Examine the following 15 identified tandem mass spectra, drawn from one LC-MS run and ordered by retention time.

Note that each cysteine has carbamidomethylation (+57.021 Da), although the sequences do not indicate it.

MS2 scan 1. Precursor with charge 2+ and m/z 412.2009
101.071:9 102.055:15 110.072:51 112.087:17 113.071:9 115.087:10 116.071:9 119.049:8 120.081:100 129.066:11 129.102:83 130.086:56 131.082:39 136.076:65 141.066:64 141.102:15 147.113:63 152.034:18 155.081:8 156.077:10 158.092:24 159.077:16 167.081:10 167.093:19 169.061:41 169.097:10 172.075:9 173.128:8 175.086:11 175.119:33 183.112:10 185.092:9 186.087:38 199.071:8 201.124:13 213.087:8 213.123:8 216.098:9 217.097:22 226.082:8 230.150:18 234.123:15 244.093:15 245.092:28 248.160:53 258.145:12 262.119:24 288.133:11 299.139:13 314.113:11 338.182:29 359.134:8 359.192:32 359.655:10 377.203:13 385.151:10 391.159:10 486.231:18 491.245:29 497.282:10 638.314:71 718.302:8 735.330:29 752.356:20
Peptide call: ANFNETK (99%)
Calculated monoisotopic mass: 822.3872 Da
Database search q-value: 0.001
Protein: Bm2512 (bma-tppp-1, A0A0J9Y5E9)
Organism: Brugia malayi
Order not fixed by the main ion series: none
What each peak is:
ion	m/z
y(1)	147.113
y(2)	248.160
y(3)	377.203
y(4)	491.245
y(5)	638.314
y(6)	752.356
b(2)	186.087
y(1)-H2O	129.102
y(1)-NH3	130.086
y(2)-H2O	230.150
y(3)-H2O	359.192
y(6)-NH3	735.330
b(2)-NH3	169.061
a(2)	158.092
internal FNE	391.159
E immonium	102.055
F immonium	120.081

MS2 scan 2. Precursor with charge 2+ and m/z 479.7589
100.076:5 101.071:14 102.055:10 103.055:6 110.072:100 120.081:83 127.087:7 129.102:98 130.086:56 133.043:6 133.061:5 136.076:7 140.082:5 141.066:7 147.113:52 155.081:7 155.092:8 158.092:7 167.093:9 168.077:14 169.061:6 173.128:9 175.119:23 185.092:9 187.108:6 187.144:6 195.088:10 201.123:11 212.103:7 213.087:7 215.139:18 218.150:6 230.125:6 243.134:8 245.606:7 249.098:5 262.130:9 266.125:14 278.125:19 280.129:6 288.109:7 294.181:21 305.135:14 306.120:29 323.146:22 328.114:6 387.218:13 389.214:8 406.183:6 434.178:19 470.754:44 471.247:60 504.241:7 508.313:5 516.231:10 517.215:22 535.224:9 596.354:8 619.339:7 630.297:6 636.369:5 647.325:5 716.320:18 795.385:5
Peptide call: QGHQTLFK (98%)
Calculated monoisotopic mass: 957.5032 Da
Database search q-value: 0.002
Order not fixed by the main ion series: Q1-G2, T5-L6
What each peak is:
ion	m/z
y(1)	147.113
y(2)	294.181
y(4)	508.313
y(5)	636.369
y(6)^2	387.218
b(3)	323.146
y(1)-H2O	129.102
y(1)-NH3	130.086
y(5)-NH3	619.339
b(2)-H2O	168.077
b(2)-NH3	169.061
b(3)-H2O	305.135
b(3)-NH3	306.120
b(4)-NH3	434.178
b(5)-NH3	535.224
b(6)-H2O	647.325
b(7)-NH3	795.385
a(1)	101.071
a(2)	158.092
precursor-H2O^2	470.754
precursor-NH3^2	471.247
internal GH-CO	167.093
internal TL-CO	187.144
internal GH	195.088
internal TL	215.139
internal HQ	266.125
H immonium	110.072
F immonium	120.081

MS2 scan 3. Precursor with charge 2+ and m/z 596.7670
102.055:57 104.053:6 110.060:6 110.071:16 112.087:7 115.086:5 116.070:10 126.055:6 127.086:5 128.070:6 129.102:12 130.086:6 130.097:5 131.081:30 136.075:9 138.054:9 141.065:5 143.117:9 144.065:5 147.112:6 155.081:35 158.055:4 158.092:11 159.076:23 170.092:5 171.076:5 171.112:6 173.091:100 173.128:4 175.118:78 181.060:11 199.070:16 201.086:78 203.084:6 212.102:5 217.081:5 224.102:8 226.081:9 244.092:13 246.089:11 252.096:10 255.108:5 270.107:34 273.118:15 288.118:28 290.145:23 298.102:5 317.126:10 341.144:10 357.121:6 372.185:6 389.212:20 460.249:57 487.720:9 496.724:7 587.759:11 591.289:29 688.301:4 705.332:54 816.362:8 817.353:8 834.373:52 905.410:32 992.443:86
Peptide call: AESAENMAVDR (99%)
Calculated monoisotopic mass: 1191.5190 Da
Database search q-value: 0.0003
Order not fixed by the main ion series: A1-E2
What each peak is:
ion	m/z
y(1)	175.118
y(2)	290.145
y(3)	389.212
y(4)	460.249
y(5)	591.289
y(6)	705.332
y(7)	834.373
y(8)	905.410
y(9)	992.443
y(9)^2	496.724
b(2)	201.086
b(3)	288.118
y(1)-NH3	158.092
y(2)-NH3	273.118
y(3)-NH3	372.185
y(6)-NH3	688.301
y(7)-H2O	816.362
y(7)-NH3	817.353
y(9)-H2O^2	487.720
b(3)-H2O	270.107
b(4)-H2O	341.144
a(2)	173.091
precursor-H2O^2	587.759
internal SA-CO	131.081
internal SA-H2O	141.065
internal AV-CO	143.117
internal SA	159.076
internal AV	171.112
internal ES-H2O	199.070
internal MA	203.084
internal ES	217.081
internal EN-H2O	226.081
internal EN	244.092
internal NM	246.089
internal NMA	317.126
E immonium	102.055
M immonium	104.053
R-NH3 immonium	112.087

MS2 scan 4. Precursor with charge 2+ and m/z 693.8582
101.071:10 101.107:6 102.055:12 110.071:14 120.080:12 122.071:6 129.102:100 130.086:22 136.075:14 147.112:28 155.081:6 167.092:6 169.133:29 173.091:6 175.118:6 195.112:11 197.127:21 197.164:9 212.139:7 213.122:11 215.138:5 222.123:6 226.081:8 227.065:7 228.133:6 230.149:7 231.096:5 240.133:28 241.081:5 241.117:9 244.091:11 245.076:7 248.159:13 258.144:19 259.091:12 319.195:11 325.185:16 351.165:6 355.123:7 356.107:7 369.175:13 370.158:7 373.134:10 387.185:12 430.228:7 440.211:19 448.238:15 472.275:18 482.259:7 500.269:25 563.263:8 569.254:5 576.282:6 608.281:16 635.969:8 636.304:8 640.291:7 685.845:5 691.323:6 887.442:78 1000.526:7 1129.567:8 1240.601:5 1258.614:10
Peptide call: KEEIPVQDEATK (99%)
Calculated monoisotopic mass: 1385.7038 Da
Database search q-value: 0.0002
Protein: Protein dpy-30 homolog (bma-dpy-30, A0A0J9XYF2)
Organism: Brugia malayi
Order not fixed by the main ion series: P5-V6
What each peak is:
ion	m/z
y(1)	147.112
y(2)	248.159
y(3)	319.195
y(4)	448.238
y(5)	563.263
y(6)	691.323
y(8)	887.442
y(9)	1000.526
y(10)	1129.567
y(11)	1258.614
b(2)	258.144
b(3)	387.185
b(4)	500.269
b(11)	1240.601
y(1)-H2O	129.102
y(1)-NH3	130.086
y(4)-H2O	430.228
b(2)-H2O	240.133
b(2)-NH3	241.117
b(3)-H2O	369.175
b(3)-NH3	370.158
b(4)-H2O	482.259
a(1)	101.107
a(2)	230.149
a(4)	472.275
internal AT-H2O	155.081
internal PV-CO	169.133
internal AT	173.091
internal PV	197.127
internal DE-H2O	227.065
internal VQ	228.133
internal EE-CO	231.096
internal EE-H2O	241.081
internal QD	244.091
internal DE	245.076
internal EE	259.091
internal PVQ	325.185
internal QDE-H2O	355.123
internal QDE	373.134
internal PVQD	440.211
internal PVQDE	569.254
internal PVQDEA	640.291
Q immonium	101.071
E immonium	102.055

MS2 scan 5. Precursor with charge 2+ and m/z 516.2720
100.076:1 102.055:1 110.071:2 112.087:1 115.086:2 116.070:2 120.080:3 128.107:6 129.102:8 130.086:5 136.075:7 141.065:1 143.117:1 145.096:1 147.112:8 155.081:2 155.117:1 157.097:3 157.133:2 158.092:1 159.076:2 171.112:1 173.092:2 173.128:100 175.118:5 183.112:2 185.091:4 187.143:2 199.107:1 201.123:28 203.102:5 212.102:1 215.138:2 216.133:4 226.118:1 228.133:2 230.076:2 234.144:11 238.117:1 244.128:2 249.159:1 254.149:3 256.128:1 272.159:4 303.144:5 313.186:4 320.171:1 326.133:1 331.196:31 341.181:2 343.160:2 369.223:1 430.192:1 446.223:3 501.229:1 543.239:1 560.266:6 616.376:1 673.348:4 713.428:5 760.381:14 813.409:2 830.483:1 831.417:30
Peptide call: SLASLNDPSK (99%)
Calculated monoisotopic mass: 1030.5295 Da
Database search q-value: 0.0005
Protein: Phosphoenolpyruvate carboxykinase [GTP] (Bma-pck-1, A0A8L7TCE3)
Organism: Brugia malayi
Order not fixed by the main ion series: S1-L2
What each peak is:
ion	m/z
y(1)	147.112
y(2)	234.144
y(3)	331.196
y(4)	446.223
y(5)	560.266
y(6)	673.348
y(7)	760.381
y(8)	831.417
b(2)	201.123
b(3)	272.159
y(1)-H2O	129.102
y(1)-NH3	130.086
y(2)-H2O	216.133
y(3)-H2O	313.186
y(5)-NH3	543.239
y(8)-H2O	813.409
b(2)-H2O	183.112
b(3)-H2O	254.149
b(4)-H2O	341.181
a(2)	173.128
internal AS-H2O	141.065
internal PS-CO	157.097
internal AS	159.076
internal PS	185.091
internal LN	228.133
internal ND	230.076
internal LND	343.160
internal SLND	430.192

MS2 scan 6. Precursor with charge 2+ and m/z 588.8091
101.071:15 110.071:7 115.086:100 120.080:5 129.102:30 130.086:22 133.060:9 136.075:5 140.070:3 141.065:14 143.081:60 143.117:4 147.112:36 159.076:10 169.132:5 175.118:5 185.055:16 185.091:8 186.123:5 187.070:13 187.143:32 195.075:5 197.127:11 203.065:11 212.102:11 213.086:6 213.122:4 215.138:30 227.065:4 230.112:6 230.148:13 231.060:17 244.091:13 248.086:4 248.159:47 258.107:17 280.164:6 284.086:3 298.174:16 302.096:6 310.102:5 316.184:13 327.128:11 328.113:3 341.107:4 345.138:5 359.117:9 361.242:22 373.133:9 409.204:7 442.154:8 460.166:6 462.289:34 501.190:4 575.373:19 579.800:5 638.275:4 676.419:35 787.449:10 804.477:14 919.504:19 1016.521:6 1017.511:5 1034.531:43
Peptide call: AADDQTLTLTK (99%)
Calculated monoisotopic mass: 1175.6034 Da
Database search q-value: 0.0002
Protein: Dolichyl-diphosphooligosaccharide--protein glycosyltransferase 48 kDa subunit (Bma-ostb-1, A0A0J9Y925)
Organism: Brugia malayi
Order not fixed by the main ion series: none
What each peak is:
ion	m/z
y(1)	147.112
y(2)	248.159
y(3)	361.242
y(4)	462.289
y(5)	575.373
y(6)	676.419
y(7)	804.477
y(8)	919.504
y(9)	1034.531
b(2)	143.081
b(3)	258.107
b(4)	373.133
b(5)	501.190
y(1)-H2O	129.102
y(1)-NH3	130.086
y(2)-H2O	230.148
y(7)-NH3	787.449
y(9)-H2O	1016.521
y(9)-NH3	1017.511
a(2)	115.086
a(3)	230.112
a(4)	345.138
precursor-H2O^2	579.800
internal AD-CO	159.076
internal AD	187.070
internal TL-CO	187.143
internal TL-H2O	197.127
internal DD-CO	203.065
internal TL	215.138
internal DD	231.060
internal DQ	244.091
internal TLT-H2O	298.174
internal ADD	302.096
internal TLT	316.184
internal DDQ	359.117
internal DDQT	460.166
Q immonium	101.071

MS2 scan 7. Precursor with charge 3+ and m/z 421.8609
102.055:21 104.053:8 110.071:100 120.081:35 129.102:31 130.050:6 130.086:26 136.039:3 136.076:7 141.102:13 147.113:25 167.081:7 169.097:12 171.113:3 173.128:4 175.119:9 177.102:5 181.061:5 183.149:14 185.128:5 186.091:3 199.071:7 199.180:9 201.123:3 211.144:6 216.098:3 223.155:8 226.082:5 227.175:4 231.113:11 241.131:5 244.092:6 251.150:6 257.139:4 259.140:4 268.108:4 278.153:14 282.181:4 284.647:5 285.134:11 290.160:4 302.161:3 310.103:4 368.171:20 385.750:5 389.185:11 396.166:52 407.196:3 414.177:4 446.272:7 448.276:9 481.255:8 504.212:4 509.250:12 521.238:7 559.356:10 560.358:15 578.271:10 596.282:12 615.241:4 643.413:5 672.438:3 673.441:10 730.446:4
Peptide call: EFHISENEMK (99%)
Calculated monoisotopic mass: 1262.5601 Da
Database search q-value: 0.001
Order not fixed by the main ion series: E1-H3, I4-E6
What each peak is:
ion	m/z
y(1)	147.113
y(2)	278.153
y(3)	407.196
y(4)	521.238
b(3)	414.177
y(1)-H2O	129.102
y(1)-NH3	130.086
y(3)-H2O	389.185
y(4)-NH3	504.212
b(3)-H2O	396.166
b(4)-H2O	509.250
b(5)-H2O	596.282
a(1)	102.055
internal IS-CO	173.128
internal IS	201.123
internal EN-CO	216.098
internal HI-CO	223.155
internal EN-H2O	226.082
internal EN	244.092
internal HI	251.150
internal FH-CO	257.139
internal FH	285.134
M immonium	104.053
H immonium	110.071
F immonium	120.081
Probably co-isolated: APIIAVTR, 2+, precursor 420.77. Ions: b(2) 169.097, y(1) 175.119, b(3) 282.181, y(4) 446.272, y(5) 559.356, y(6) 672.438

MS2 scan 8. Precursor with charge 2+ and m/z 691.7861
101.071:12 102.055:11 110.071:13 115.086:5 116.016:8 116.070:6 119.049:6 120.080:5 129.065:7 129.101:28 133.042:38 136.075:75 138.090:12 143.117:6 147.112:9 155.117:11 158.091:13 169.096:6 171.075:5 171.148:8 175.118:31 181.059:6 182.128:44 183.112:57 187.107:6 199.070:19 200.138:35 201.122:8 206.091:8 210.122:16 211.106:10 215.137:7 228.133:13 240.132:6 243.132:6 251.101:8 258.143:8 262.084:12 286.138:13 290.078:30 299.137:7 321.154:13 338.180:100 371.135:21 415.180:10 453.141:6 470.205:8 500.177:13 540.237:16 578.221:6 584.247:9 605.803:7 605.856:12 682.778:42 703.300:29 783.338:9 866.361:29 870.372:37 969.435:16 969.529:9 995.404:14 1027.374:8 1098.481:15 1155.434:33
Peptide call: QVCEYYSDYR (99%)
Calculated monoisotopic mass: 1381.5609 Da
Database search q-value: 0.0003
Protein: V-type proton ATPase subunit (Bma-vha-16, A0A1I9G668)
Organism: Brugia malayi
Order not fixed by the main ion series: Q1-V2, S7-D8
What each peak is:
ion	m/z
y(1)	175.118
y(2)	338.180
y(4)	540.237
y(5)	703.300
y(6)	866.361
y(7)	995.404
y(8)	1155.434
y(8)^2	578.221
b(2)	228.133
y(1)-NH3	158.091
y(2)-NH3	321.154
b(2)-H2O	210.122
b(2)-NH3	211.106
b(3)-NH3	371.135
b(4)-NH3	500.177
b(8)-H2O	1027.374
a(1)	101.071
a(2)	200.138
precursor-H2O^2	682.778
internal YS	251.101
internal CE-CO	262.084
internal CE	290.078
internal CEY	453.141
E immonium	102.055
C(cam) immonium	133.042
Y immonium	136.075

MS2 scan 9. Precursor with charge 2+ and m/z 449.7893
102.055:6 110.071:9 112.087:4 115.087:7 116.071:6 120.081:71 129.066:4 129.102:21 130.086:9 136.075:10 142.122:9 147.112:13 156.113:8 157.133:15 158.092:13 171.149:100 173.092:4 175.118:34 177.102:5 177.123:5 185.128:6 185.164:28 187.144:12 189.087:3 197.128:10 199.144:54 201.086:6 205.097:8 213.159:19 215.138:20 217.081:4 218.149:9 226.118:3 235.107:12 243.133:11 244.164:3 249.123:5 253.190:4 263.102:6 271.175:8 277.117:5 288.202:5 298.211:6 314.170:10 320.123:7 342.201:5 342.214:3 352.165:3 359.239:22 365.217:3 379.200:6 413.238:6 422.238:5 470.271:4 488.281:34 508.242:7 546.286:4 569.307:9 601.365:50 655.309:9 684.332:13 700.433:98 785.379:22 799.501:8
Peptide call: VVVIEAIR (99%)
Calculated monoisotopic mass: 897.5648 Da
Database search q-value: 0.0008
Order not fixed by the main ion series: none
What each peak is:
ion	m/z
y(1)	175.118
y(2)	288.202
y(3)	359.239
y(4)	488.281
y(5)	601.365
y(6)	700.433
y(7)	799.501
b(2)	199.144
b(3)	298.211
y(1)-NH3	158.092
y(2)-NH3	271.175
y(3)-NH3	342.214
y(4)-H2O	470.271
a(2)	171.149
internal AI-CO	157.133
internal EA-CO	173.092
internal AI	185.128
internal VI-CO	185.164
internal EA	201.086
internal VI	213.159
internal IE-CO	215.138
internal IE	243.133
internal IEA	314.170
internal VIE	342.201
internal VIEA	413.238
E immonium	102.055
R-NH3 immonium	112.087

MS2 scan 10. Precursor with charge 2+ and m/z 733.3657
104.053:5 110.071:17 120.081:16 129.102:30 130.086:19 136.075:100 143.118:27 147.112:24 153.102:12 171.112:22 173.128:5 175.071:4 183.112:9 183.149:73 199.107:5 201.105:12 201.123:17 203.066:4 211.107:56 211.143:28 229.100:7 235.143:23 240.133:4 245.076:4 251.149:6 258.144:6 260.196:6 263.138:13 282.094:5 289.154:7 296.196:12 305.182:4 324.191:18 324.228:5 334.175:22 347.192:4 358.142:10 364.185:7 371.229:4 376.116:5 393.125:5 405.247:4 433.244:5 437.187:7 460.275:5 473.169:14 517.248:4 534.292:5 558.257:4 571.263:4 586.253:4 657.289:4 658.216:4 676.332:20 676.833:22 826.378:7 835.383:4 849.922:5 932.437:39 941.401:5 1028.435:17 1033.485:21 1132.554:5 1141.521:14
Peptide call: AVYVTPMEDLAEK (99%)
Calculated monoisotopic mass: 1464.7170 Da
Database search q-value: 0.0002
Protein: U5 small nuclear ribonucleoprotein 200 kDa helicase (Bma-snrp-200, A0A0H5S2Y0)
Organism: Brugia malayi
Order not fixed by the main ion series: A1-V2, M7-D9, A11-E12
What each peak is:
ion	m/z
y(1)	147.112
y(3)	347.192
y(4)	460.275
y(7)	835.383
y(8)	932.437
y(9)	1033.485
y(9)^2	517.248
y(10)	1132.554
b(2)	171.112
b(3)	334.175
b(4)	433.244
b(5)	534.292
y(1)-H2O	129.102
y(1)-NH3	130.086
y(2)-H2O	258.144
b(2)-H2O	153.102
a(2)	143.118
a(4)	405.247
internal PME	358.142
internal YVT	364.185
internal MED	376.116
internal PMED	473.169
internal PMEDL	586.253
internal PMEDLA	657.289
M immonium	104.053
Y immonium	136.075

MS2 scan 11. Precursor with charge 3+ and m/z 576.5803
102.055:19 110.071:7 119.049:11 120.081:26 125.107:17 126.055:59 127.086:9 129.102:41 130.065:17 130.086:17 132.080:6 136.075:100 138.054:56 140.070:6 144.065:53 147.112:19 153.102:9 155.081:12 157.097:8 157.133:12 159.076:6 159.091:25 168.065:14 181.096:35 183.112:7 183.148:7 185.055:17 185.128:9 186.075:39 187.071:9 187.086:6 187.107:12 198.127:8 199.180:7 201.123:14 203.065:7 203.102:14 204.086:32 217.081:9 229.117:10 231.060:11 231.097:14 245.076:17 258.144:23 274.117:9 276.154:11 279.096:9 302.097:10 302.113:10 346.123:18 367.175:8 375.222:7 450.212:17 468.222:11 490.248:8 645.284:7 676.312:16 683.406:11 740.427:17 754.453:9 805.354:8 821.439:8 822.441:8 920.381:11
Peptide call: TEDWLYDEGEDVEK (99%)
Calculated monoisotopic mass: 1726.7210 Da
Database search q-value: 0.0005
Protein: BMA-HSP-110 (bma-hsp-110, A0A0K0IYH1)
Organism: Brugia malayi
Order not fixed by the main ion series: T1-E2, W4-L5, G9-E10
What each peak is:
ion	m/z
y(1)	147.112
y(2)	276.154
y(3)	375.222
y(4)	490.248
y(6)	676.312
y(7)	805.354
y(8)	920.381
b(2)	231.097
b(3)	346.123
b(5)	645.284
y(1)-H2O	129.102
y(1)-NH3	130.086
y(2)-H2O	258.144
a(2)	203.102
internal DEG	302.097
E immonium	102.055
Y immonium	136.075
W immonium	159.091

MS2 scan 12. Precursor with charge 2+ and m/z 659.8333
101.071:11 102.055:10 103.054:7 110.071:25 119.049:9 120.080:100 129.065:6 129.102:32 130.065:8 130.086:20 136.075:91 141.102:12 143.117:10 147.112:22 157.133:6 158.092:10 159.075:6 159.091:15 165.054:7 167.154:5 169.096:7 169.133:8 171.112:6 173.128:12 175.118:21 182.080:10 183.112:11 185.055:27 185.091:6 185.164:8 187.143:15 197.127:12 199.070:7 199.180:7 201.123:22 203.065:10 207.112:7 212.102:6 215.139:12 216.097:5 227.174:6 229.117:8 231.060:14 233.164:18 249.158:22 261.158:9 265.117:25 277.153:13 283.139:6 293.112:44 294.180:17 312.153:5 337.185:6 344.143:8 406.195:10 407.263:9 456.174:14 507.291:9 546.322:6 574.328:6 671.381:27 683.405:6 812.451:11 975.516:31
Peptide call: DDIYEYIIFK (99%)
Calculated monoisotopic mass: 1317.6493 Da
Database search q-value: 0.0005
Protein: BC040823 protein, putative (bma-car-1, A0A0J9Y0W1)
Organism: Brugia malayi
Order not fixed by the main ion series: Y6-I7
What each peak is:
ion	m/z
y(1)	147.112
y(2)	294.180
y(3)	407.263
y(5)	683.405
y(6)	812.451
y(7)	975.516
b(2)	231.060
b(3)	344.143
y(1)-H2O	129.102
y(1)-NH3	130.086
y(2)-NH3	277.153
a(2)	203.065
internal IYE	406.195
internal YEY	456.174
E immonium	102.055
F immonium	120.080
Y immonium	136.075

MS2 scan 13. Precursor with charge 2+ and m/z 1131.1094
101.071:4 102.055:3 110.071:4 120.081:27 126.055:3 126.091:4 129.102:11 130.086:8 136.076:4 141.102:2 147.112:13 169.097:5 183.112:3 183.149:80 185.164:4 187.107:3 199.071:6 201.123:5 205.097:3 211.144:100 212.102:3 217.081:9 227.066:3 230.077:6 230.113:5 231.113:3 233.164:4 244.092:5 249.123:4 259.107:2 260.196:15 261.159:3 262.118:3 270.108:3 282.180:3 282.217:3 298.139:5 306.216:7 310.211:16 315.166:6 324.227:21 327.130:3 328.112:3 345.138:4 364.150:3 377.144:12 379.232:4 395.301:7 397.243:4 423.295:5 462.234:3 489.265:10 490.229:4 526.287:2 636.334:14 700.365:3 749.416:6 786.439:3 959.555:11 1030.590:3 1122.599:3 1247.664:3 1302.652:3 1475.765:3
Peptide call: LPLVSEFTQDTAPIIFGGDIK (99%)
Calculated monoisotopic mass: 2260.1991 Da
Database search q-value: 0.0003
Protein: Protein disulfide-isomerase (pdi, A0A1S0S010)
Organism: Brugia malayi
Order not fixed by the main ion series: L1-P2, S5-F7, T8-T11, P13-I14, G17-D19
What each peak is:
ion	m/z
y(1)	147.112
y(2)	260.196
y(5)	489.265
y(6)	636.334
y(7)	749.416
y(9)	959.555
y(10)	1030.590
y(14)	1475.765
b(2)	211.144
b(3)	324.227
b(4)	423.295
b(7)	786.439
b(12)	1302.652
y(1)-H2O	129.102
y(1)-NH3	130.086
b(3)-H2O	306.216
a(2)	183.149
a(4)	395.301
precursor-NH3^2	1122.599
internal AP-CO	141.102
internal AP	169.097
internal VS	187.107
internal SE-H2O	199.071
internal FG	205.097
internal TQ-H2O	212.102
internal SE	217.081
internal GGD	230.077
internal TQ	230.113
internal FT-H2O	231.113
internal IF-CO	233.164
internal QD	244.092
internal FT	249.123
internal IF	261.159
internal FGG	262.118
internal API	282.180
internal PLV	310.211
internal TQD-H2O	327.130
internal TQD	345.138
internal SEF	364.150
internal FGGD	377.144
internal PLVS	397.243
internal PLVSE	526.287
Q immonium	101.071
E immonium	102.055
F immonium	120.081

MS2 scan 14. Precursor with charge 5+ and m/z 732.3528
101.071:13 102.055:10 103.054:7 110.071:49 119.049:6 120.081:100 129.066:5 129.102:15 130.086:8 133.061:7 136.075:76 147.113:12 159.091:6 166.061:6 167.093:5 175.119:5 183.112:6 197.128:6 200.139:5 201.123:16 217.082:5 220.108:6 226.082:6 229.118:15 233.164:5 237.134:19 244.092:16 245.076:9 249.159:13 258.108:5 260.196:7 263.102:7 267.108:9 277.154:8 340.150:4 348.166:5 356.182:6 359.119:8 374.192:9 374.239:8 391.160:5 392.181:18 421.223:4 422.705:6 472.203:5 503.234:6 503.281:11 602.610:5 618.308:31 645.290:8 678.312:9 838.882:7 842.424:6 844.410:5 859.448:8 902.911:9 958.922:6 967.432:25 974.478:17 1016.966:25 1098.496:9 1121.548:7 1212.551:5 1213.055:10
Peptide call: VHHEVNQFCSSHTLQEVYIDLFDQIDENLK (99%)
Calculated monoisotopic mass: 3656.7206 Da
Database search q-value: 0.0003
Protein: BMA-ERL-1 (Bma-erl-1, A0A0J9Y9B3)
Organism: Brugia malayi
Order not fixed by the main ion series: V1-H2, V5-Q7, F8-L14, I19-D20, Q24-I25
What each peak is:
ion	m/z
y(1)	147.113
y(2)	260.196
y(3)	374.239
y(4)	503.281
y(5)	618.308
y(7)	859.448
y(8)	974.478
y(9)	1121.548
b(2)	237.134
b(3)	374.192
b(4)	503.234
b(7)	844.410
b(7)^2	422.705
b(14)^2	838.882
b(15)^2	902.911
b(16)^2	967.432
b(16)^3	645.290
b(17)^2	1016.966
b(17)^3	678.312
b(18)^2	1098.496
b(20)^2	1212.551
y(1)-H2O	129.102
y(1)-NH3	130.086
y(7)-NH3	842.424
y(7)-H2O^2	421.223
b(3)-H2O	356.182
b(16)-NH3^2	958.922
internal EV-CO	201.123
internal DE-CO	217.082
internal EV	229.118
internal DQ	244.092
internal DE	245.076
internal YI-CO	249.159
internal QE	258.108
internal FD	263.102
internal HE	267.108
internal YI	277.154
internal DEN	359.119
internal FDQ	391.160
internal EVY	392.181
internal DQID	472.203
Q immonium	101.071
E immonium	102.055
H immonium	110.071
F immonium	120.081
Y immonium	136.075
b(20)^2 isotope	1213.055

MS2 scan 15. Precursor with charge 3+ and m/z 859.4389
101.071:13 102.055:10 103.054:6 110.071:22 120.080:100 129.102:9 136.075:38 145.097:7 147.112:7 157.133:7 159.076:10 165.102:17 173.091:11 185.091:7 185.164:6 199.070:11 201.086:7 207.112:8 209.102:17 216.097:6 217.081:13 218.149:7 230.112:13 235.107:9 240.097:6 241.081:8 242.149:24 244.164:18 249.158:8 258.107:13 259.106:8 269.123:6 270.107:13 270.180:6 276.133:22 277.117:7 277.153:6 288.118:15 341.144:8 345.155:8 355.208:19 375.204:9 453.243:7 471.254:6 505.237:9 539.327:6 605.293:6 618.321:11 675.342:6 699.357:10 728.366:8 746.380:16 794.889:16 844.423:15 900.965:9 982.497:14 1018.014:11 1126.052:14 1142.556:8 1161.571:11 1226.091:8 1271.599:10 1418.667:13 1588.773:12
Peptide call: TALQDAAGVASLLATTECVVTEMPK (90%)
Calculated monoisotopic mass: 2575.2873 Da
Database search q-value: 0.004
Order not fixed by the main ion series: T1-A2, L3-V20, T21-E22
What each peak is:
ion	m/z
y(1)	147.112
y(2)	244.164
y(3)	375.204
y(5)	605.293
b(2)	173.091
y(1)-H2O	129.102
a(2)	145.097
Q immonium	101.071
E immonium	102.055

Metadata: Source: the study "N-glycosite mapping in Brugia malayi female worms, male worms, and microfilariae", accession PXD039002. The specimen is from Brugia malayi. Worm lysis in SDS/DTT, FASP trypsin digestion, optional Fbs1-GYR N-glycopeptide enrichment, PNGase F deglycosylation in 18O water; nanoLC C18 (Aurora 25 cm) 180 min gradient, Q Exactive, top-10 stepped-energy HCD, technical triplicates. Conditions of this sample: material: microfilariae; time: microfilariae; treatment: PNGase F deglycosylation in 18O water; extract: total tryptic peptides (no enrichment). The protease used was trypsin. The peptide ions were fragmented by HCD; the mass spectrometer was Q Exactive.